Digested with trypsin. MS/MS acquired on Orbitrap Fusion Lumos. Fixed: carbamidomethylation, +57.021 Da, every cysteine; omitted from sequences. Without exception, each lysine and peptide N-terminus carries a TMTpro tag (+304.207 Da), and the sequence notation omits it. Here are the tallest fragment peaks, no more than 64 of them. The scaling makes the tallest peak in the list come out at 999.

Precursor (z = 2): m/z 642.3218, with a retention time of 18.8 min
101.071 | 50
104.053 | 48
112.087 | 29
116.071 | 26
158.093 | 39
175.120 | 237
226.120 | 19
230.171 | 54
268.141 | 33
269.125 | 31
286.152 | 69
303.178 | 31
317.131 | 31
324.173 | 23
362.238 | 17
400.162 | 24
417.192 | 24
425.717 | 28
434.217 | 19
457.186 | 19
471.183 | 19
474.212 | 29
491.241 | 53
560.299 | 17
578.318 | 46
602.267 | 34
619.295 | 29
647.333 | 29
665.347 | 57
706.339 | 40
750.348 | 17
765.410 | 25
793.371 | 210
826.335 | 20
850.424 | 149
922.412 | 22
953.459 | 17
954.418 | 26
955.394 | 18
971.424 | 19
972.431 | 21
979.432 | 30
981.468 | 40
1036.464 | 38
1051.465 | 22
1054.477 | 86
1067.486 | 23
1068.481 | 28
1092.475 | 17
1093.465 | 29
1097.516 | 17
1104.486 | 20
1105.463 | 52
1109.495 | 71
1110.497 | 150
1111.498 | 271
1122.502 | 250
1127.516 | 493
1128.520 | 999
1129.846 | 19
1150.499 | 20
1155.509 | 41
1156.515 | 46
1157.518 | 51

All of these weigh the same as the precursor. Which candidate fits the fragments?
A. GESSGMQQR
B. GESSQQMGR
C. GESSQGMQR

Answer: C, GESSQGMQR.

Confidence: very strong
Peak annotations:
| m/z | ion |
|---|---|
| 101.071 | imm(Q) |
| 104.053 | imm(M) |
| 112.087 | imm(R-NH3) |
| 158.093 | y1-NH3+ |
| 175.120 | y1+ |
| 286.152 | y2-NH3+ |
| 303.178 | y2+ |
| 317.131 | int. QGM |
| 362.238 | b1+ |
| 417.192 | y3-NH3+ |
| 434.217 | y3+ |
| 474.212 | y4-NH3+ |
| 491.241 | y4+ |
| 560.299 | b3-H2O+ |
| 578.318 | b3+ |
| 602.267 | y5-NH3+ |
| 619.295 | y5+ |
| 647.333 | b4-H2O+ |
| 665.347 | b4+ |
| 706.339 | y6+ |
| 793.371 | y7+ |
| 850.424 | b6+ |
| 922.412 | y8+ |
| 981.468 | b7+ |